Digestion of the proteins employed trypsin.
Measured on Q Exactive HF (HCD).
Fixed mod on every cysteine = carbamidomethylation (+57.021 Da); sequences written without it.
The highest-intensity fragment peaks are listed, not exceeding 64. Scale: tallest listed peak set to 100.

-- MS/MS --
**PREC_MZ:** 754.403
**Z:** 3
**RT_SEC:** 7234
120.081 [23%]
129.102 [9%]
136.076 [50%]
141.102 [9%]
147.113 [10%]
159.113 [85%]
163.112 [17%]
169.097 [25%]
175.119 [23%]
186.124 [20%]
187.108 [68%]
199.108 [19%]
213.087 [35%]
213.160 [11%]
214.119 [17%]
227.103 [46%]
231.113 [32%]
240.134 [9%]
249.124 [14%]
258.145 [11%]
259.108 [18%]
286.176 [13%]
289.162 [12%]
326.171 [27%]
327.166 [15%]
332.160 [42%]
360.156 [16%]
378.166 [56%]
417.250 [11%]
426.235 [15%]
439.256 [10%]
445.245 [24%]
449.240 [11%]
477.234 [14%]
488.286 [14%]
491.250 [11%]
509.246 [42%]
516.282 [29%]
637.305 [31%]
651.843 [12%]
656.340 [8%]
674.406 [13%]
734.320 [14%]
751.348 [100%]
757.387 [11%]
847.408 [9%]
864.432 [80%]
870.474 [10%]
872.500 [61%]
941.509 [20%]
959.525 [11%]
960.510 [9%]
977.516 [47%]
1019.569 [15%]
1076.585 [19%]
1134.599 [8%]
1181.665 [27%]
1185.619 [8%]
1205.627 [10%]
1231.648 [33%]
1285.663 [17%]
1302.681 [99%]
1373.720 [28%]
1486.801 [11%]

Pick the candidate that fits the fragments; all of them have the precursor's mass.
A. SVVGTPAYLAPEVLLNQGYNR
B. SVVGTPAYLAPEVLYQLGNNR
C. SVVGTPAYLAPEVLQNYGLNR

A (SVVGTPAYLAPEVLLNQGYNR).

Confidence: near certain, 99%
Peak annotations: 175.119 y1; 289.162 y2; 509.246 y4; 637.305 y5; 751.348 y6; 864.432 y7; 977.516 y8; 1076.585 y9; 1205.627 y10; 1302.681 y11; 651.843 y11++; 1373.720 y12; 1486.801 y13; 187.108 b2; 286.176 b3; 959.525 b10; 1185.619 b12; 734.320 y6-NH3; 847.408 y7-NH3; 1285.663 y11-NH3; 169.097 b2-H2O; 426.235 b5-H2O; 757.387 b8-H2O; 870.474 b9-H2O; 941.509 b10-H2O; 159.113 a2; 199.108 internal TP; 213.160 internal VL; 227.103 internal PE; 240.134 internal VGT-H2O; 258.145 internal VGT; 326.171 internal PEV; 327.166 internal GTPA; 332.160 internal PAY; 439.256 internal PEVL; 445.245 internal PAYL; 516.282 internal PAYLA; 136.076 immonium Y